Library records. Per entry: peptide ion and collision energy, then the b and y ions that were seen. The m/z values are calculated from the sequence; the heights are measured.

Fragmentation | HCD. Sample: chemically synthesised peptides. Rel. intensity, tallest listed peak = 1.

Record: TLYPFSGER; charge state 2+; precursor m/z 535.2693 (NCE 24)
175.119   0.009 y1
215.139   0.494 b2
298.145   0.009 y5^2
346.672   0.205 y6^2
361.183   0.010 y3
378.202   0.170 b3
428.203   0.569 y7^2
448.215   0.026 y4
475.255   0.003 b4
484.745   0.002 y8^2
595.283   0.054 y5
692.336   1.000 y6
709.356   0.002 b6
855.400   0.479 y7
968.484   0.003 y8

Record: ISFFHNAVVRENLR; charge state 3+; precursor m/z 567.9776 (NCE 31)
175.119   0.097 y1
201.123   0.150 b2
348.192   0.019 b3
402.246   0.011 y3
443.267   0.019 y7^2
478.785   0.064 y8^2
495.260   0.012 b4
531.289   0.103 y4
535.807   0.411 y9^2
604.336   0.853 y10^2
677.871   0.785 y11^2
707.865   0.012 b12^2
751.405   0.740 y12^2
794.921   1.000 y13^2

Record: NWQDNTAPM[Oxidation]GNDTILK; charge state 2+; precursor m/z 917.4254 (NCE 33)
147.113   0.135 y1
260.197   0.197 y2
301.130   0.375 b2
373.281   0.060 y3
429.188   0.212 b3
474.329   0.132 y4
502.758   0.079 y9^2
538.276   0.007 y10^2
544.215   0.094 b4
589.356   0.065 y5
658.258   0.026 b5
703.398   0.038 y6
759.306   0.048 b6
760.420   0.184 y7
907.455   0.038 y8
1004.508   1.000 y9
1075.545   0.234 y10
1176.593   0.094 y11
1290.636   0.083 y12
1405.663   0.146 y13
1533.721   0.036 y14